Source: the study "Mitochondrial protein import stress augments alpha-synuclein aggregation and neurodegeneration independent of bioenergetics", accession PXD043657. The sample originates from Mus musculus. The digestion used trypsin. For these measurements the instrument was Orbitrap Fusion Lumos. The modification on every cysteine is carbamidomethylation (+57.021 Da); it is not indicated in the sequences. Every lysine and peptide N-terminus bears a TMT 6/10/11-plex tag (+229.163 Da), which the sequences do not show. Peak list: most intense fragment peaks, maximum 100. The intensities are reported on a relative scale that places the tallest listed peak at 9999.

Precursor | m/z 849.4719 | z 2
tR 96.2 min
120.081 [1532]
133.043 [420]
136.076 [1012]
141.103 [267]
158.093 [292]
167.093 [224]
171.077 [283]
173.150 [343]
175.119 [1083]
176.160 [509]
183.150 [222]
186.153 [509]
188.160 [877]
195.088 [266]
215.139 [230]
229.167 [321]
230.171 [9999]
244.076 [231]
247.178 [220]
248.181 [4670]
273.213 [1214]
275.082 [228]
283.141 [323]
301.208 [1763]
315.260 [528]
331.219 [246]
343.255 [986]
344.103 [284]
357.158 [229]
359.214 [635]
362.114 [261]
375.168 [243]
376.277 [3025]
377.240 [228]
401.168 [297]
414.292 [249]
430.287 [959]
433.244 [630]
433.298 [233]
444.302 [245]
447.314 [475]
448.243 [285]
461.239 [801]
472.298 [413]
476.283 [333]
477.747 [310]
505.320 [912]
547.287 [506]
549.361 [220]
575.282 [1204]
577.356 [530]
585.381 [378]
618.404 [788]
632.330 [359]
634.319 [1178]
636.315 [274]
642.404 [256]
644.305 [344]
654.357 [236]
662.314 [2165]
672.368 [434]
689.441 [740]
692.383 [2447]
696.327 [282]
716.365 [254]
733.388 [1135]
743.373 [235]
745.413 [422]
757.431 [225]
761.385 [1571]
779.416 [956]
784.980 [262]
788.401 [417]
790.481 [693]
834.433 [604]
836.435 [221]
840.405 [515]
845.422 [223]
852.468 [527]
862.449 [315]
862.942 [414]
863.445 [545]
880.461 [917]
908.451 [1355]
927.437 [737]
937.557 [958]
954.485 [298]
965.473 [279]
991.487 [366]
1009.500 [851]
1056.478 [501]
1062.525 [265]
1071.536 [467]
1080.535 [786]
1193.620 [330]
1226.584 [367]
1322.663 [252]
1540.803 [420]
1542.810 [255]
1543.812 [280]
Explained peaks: y1 = 376.28, y2 = 505.32, y3 = 618.40, y4 = 689.44, y6 = 937.56, b1 = 301.21, b2 = 461.24, b3 = 575.28, b4 = 662.31, b5 = 761.39, b6 = 908.45, b7 = 1009.50, b8 = 1080.54, b9 = 1193.62, b10 = 1322.66, b4-H2O = 644.31, b5-H2O = 743.37, b7-H2O = 991.49, b8-H2O = 1062.53, a1 = 273.21, a2 = 433.24, a3 = 547.29, a4 = 634.32, a5 = 733.39, a6 = 880.46, internal-CNS-H2O = 344.10, internal-CNS = 362.11, immonium F = 120.08, immonium C(cam) = 133.04, tag ion = 230.17
Interpretation: ACNSVFTALEK
Estimated probability: 99%
Other candidates: none close
PTMs: only the fixed ones | Calculated monoisotopic mass: 1696.9224 Da | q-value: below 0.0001 | Protein: High affinity cAMP-specific and IBMX-insensitive 3',5'-cyclic phosphodiesterase 8A (Pde8a, O88502) | Species: Mus musculus | Observed mass: 1696.929 Da